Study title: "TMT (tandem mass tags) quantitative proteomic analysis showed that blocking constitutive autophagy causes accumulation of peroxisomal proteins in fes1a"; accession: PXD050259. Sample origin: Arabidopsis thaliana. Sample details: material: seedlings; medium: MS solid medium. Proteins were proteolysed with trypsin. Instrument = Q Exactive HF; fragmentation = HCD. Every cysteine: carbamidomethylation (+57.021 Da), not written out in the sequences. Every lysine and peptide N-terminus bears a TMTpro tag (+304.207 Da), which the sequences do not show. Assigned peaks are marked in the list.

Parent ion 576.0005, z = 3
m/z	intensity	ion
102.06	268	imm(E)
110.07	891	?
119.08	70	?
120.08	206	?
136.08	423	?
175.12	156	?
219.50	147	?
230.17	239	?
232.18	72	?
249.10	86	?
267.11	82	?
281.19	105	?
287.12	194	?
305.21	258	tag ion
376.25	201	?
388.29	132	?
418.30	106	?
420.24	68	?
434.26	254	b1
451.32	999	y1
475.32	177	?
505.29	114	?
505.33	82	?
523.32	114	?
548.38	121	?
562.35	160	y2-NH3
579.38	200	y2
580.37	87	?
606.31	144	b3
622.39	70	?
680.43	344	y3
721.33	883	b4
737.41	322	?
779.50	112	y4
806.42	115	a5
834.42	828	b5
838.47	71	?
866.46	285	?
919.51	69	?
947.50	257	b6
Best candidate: EGN[Deamidated]DLIVTQK
Posterior probability: 98%
Monoisotopic mass: 1724.9806 Da; Explained intensity: 51%; Cleavages seen: 8 of 9; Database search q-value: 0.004; Observed mass: 1724.980 Da